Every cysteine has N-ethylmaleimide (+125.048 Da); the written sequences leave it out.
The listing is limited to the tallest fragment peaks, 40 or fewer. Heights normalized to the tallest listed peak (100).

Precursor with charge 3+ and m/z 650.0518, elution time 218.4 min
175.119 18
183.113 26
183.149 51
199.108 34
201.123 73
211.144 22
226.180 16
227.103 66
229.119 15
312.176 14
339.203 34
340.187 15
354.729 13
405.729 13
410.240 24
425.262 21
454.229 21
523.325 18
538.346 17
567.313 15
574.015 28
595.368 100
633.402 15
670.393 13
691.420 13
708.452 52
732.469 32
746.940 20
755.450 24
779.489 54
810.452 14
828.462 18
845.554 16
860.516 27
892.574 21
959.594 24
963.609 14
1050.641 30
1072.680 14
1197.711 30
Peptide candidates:
1) EVPIQALFSALALGILHR | almost certain
Mods: none; Formula: C91H150N24O23; Precursor mass error: +1.5 ppm; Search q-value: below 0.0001; Measured neutral mass: 1947.134 Da
Peak labels:
y5	595.37
a2	201.12
y7	779.49
y6	708.45
PI-CO internal	183.15
PIQ internal	339.20
y11	1197.71
y10	1050.64
y16 3+	574.02
y16 2+	860.52
PIQA internal	410.24
y14 2+	755.45
PI internal	211.14
y3	425.26
y8	892.57
y14-NH3 2+	746.94
PIQAL internal	523.33
y1	175.12
y4	538.35
b2	229.12
b5	567.31
y9	963.61
y2	312.18
y13 2+	691.42
PIQALF internal	670.39
y6 2+	354.73

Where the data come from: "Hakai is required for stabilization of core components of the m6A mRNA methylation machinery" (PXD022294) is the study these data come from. Species of origin: Drosophila melanogaster. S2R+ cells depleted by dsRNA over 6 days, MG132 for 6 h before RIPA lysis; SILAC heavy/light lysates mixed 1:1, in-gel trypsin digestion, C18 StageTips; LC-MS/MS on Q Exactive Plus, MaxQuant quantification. Sample details: strain: S2R+; material: cells; genotype: control knockdown (lacZ dsRNA). Digestion was done with trypsin. Setup: Q Exactive Plus, HCD.